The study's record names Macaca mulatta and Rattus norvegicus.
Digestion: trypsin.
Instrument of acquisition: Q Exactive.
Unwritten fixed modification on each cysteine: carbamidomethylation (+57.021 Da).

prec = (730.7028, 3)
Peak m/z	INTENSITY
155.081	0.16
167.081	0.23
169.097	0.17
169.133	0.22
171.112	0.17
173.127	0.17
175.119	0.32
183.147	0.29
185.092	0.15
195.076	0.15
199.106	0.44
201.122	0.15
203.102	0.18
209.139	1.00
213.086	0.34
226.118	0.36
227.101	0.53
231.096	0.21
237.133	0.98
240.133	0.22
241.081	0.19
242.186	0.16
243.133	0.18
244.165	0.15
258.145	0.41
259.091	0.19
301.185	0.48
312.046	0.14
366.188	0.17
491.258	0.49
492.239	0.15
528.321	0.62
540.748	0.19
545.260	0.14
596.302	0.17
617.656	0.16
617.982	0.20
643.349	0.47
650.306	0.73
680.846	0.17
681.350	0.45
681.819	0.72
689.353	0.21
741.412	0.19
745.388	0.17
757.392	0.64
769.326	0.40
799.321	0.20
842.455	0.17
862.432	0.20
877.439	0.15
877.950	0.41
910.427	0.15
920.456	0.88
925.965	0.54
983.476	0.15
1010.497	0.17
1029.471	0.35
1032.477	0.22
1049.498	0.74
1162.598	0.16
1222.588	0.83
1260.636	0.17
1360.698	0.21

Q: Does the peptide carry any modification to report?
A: Yes, list phosphorylation on S7.

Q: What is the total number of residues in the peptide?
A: Peptide length = 19 residues.

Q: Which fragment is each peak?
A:
- 528.321: y5
- 643.349: y6 +D
- 757.392: y7 +N
- 920.456: y8 +Y
- 1049.498: y9 +E
- 680.846: y12(2+) +PTI
- 650.306: y17(3+)
- 242.186: b2 +KL
- 201.122: y2-17
- 1032.477: y9-17
- 877.439: y16-98(2+)
- 925.965: y17-98(2+)
- 1010.497: b9-18

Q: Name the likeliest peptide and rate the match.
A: KLPPNLS[Phospho]PTIEYNDGRPAK
Est. probability: 0.98